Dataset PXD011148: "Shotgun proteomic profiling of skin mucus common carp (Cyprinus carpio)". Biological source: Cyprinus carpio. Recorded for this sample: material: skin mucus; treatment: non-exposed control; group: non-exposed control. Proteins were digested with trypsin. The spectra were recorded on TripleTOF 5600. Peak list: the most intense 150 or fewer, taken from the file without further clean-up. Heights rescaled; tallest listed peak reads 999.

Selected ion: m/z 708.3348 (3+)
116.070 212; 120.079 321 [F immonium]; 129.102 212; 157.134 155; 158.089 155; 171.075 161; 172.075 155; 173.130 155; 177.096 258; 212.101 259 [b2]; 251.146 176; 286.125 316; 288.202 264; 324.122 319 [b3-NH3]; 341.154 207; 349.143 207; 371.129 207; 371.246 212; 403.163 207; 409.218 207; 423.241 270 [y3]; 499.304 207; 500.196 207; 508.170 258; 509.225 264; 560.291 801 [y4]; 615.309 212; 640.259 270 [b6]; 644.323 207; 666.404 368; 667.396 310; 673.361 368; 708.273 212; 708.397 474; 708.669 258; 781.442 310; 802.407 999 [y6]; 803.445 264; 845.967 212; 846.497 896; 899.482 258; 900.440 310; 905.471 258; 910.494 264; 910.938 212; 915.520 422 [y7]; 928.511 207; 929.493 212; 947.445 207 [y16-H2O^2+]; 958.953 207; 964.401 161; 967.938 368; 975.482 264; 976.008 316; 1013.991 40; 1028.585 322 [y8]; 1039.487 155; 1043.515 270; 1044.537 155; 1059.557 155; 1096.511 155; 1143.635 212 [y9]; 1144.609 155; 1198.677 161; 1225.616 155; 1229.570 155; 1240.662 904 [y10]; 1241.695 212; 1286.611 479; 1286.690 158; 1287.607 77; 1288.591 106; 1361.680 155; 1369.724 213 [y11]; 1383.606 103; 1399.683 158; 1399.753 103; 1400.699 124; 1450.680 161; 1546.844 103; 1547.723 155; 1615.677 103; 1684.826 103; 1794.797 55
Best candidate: NPEDSPNEPDLLEIHFTR (99%)
Modifications: none
Molecular formula: C92H139N25O33
Calculated mass: 2121.9967 Da
Precursor error: -6.7 ppm
Share of listed intensity explained: 26%
Backbone bonds with an ion: 10 of 17
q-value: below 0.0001
From protein: Argininosuccinate synthase (LOC109070501, A0A8C1PKX0)
Location: 252-269
Taxon: Cyprinus carpio
Observed mass: 2121.983 Da